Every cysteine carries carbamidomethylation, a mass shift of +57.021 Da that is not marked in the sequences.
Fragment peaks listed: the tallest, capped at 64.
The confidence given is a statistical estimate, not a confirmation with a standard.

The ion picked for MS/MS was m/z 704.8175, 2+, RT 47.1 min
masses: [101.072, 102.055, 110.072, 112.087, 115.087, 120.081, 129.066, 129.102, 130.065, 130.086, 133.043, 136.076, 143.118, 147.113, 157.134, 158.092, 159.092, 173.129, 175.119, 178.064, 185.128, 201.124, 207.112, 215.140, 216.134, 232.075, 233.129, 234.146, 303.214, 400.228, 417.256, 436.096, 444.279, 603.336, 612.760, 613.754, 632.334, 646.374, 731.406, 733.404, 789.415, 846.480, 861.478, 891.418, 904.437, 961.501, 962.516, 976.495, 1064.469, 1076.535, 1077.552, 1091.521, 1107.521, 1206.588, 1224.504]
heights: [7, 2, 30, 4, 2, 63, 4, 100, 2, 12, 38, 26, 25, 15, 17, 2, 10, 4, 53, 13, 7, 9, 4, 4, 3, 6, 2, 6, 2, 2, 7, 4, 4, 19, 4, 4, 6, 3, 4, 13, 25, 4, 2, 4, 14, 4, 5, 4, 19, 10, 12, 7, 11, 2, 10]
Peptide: LACCDWWNKR (prob. 0.99)
Chemical formula: C61H89N19O16S2; Calculated monoisotopic mass: 1407.6176 Da; Intensity explained: 35%; Bond coverage: 8 of 9; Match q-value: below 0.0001
Peak assignments: y1 (175.119) | C(cam) immonium (133.043) | y5 (789.415) | y7 (1064.469) | y4 (603.336) | a2 (157.134) | y6 (904.437) | y8 (1224.504) | W immonium (159.092) | b2 (185.128) | y3 (417.256) | int CCD (436.096) | y8(2+) (612.760) | R-NH3 immonium (112.087) | y3-NH3 (400.228) | y1-NH3 (158.092) | y2 (303.214)

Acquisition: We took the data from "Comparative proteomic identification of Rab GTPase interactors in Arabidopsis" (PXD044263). Organism of origin: Arabidopsis thaliana. Experimental condition: strain: Col-0; material: roots; treatment: naphthyl acetic acid; dose: 5 µM; time: 3 days after treatment (17 days growth); medium: 0.3x Murashige and Skoog, 1% sucrose, liquid; extract: anti-GFP co-immunoprecipitation of crosslinked microsomes. The protease here was trypsin. The instrument was Q Exactive.